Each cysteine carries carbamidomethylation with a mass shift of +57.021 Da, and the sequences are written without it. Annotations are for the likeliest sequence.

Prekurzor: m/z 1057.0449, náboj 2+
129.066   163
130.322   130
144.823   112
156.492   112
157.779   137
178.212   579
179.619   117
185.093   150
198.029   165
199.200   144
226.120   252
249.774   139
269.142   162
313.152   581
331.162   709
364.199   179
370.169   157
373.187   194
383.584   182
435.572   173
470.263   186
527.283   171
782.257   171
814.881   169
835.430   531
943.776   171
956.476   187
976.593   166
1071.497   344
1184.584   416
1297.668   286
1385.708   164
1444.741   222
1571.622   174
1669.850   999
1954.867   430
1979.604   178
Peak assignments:
| m/z | ion |
|---|---|
| 185.093 | b2-18 |
| 226.120 | int. PQ |
| 313.152 | b3-18 |
| 331.162 | b3 |
| 373.187 | int. PQF |
| 470.263 | y4 |
| 527.283 | y5 |
| 835.430 | y15(2+) |
| 956.476 | y9 |
| 1071.497 | y10 |
| 1184.584 | y11 |
| 1297.668 | y12 |
| 1444.741 | y13 |
| 1669.850 | y15 |
Peptide candidates:
#1 TTQIPQFILDDSLNGPPEK (prob. 0.99)
Molecular formula: C94H149N23O32 | Monoisotopic mass: 2112.0739 Da | Mass error: +0.6 ppm | Backbone bonds with an ion: 9 of 18 | Source protein: Putative ATP-dependent RNA helicase DHX57 (DHX57, Q6P158) | Protein's organism: Homo sapiens | Neutral mass: 2112.075 Da | Residues whose order the peaks leave open: T1-Q3, P5-Q6, D11-N14, P16-K19

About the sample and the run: Origin (species): Homo sapiens. Digest: trypsin. Recorded with HCD fragmentation (instrument: Orbitrap Fusion Lumos).